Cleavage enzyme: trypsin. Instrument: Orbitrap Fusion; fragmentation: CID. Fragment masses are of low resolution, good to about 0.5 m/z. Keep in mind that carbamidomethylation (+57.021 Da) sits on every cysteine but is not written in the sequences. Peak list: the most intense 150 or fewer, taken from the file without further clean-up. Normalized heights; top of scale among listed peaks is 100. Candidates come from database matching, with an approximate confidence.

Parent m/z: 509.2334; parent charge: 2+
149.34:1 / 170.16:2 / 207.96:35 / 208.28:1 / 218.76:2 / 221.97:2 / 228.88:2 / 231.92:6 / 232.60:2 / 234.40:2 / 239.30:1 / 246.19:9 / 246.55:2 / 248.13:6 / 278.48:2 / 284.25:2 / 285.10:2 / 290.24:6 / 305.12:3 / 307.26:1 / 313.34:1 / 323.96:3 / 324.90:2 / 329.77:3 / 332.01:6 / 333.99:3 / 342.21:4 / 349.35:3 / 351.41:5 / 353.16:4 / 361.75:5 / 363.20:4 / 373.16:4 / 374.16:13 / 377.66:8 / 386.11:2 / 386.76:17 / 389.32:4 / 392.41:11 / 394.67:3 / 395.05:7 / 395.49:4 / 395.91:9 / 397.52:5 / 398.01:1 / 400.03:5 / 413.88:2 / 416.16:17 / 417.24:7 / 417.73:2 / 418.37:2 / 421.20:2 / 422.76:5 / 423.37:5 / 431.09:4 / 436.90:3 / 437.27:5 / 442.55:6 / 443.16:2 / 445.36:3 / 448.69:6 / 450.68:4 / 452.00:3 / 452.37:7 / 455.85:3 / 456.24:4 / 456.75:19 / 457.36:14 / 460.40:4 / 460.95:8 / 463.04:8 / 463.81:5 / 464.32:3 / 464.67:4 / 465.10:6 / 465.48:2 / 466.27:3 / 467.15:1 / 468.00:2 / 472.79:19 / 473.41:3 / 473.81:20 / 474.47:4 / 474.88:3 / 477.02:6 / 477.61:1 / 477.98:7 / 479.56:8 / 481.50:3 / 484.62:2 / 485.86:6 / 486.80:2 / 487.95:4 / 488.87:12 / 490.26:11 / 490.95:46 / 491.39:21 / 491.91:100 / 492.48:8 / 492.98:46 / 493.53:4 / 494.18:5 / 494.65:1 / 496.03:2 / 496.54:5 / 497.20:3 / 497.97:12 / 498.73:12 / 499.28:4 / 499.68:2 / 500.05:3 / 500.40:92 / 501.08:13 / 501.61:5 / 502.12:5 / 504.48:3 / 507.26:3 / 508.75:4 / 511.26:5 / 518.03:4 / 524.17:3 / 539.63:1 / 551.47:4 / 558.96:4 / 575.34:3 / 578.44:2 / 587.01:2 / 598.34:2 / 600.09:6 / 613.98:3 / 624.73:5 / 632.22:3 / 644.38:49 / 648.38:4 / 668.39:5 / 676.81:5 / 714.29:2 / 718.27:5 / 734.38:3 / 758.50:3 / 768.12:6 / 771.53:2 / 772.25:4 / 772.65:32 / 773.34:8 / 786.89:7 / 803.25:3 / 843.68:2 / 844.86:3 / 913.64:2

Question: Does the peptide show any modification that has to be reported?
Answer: Modifications to report: none.

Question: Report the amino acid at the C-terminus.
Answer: Residue: arginine (R).

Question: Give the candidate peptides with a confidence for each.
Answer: NMQGSGGPGGR
Match probability: 98%

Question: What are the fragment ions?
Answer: 246.19 is b2, 374.16 is b3, 386.76 is y9(2+), 490.26 is a5, 575.34 is b6, 644.38 is y8, 772.65 is y9

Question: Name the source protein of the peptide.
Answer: Zinc finger CCCH domain-containing protein 52 (At5g06770, Q9FG30), residues 86 to 96 (other genes whose proteins hold it: 2).

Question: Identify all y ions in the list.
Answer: y8 and y9.

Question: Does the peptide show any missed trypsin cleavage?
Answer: No.